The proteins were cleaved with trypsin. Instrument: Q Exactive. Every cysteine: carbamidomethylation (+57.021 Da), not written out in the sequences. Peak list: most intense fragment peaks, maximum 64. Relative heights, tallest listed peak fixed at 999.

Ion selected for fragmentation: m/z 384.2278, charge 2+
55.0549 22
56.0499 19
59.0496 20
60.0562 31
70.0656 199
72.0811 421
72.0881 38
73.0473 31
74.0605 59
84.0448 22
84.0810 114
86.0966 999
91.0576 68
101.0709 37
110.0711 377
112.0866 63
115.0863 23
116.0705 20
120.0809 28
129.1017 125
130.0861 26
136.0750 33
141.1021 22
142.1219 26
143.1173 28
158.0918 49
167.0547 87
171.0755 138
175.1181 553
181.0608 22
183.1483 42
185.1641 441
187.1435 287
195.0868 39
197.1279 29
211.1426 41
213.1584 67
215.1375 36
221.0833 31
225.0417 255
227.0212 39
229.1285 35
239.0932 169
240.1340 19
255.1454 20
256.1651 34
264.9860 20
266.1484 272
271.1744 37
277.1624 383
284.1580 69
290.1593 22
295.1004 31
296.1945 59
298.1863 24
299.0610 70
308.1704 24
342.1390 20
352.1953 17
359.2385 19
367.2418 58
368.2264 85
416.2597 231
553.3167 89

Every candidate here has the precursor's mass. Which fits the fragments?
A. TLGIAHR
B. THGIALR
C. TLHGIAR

Answer: C (TLHGIAR).

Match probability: 0.85
Matched peaks:
* 74.0605 = a(1)
* 86.0966 = immonium L/I
* 110.0711 = immonium H
* 112.0866 = immonium R-NH3
* 158.0918 = y(1)-NH3
* 175.1181 = y(1)
* 187.1435 = a(2)
* 195.0868 = internal HG
* 197.1279 = b(2)-H2O
* 215.1375 = b(2)
* 229.1285 = y(2)-NH3
* 277.1624 = y(5)^2
* 308.1704 = internal LHG
* 352.1953 = b(3)
* 359.2385 = y(3)
* 416.2597 = y(4)
* 553.3167 = y(5)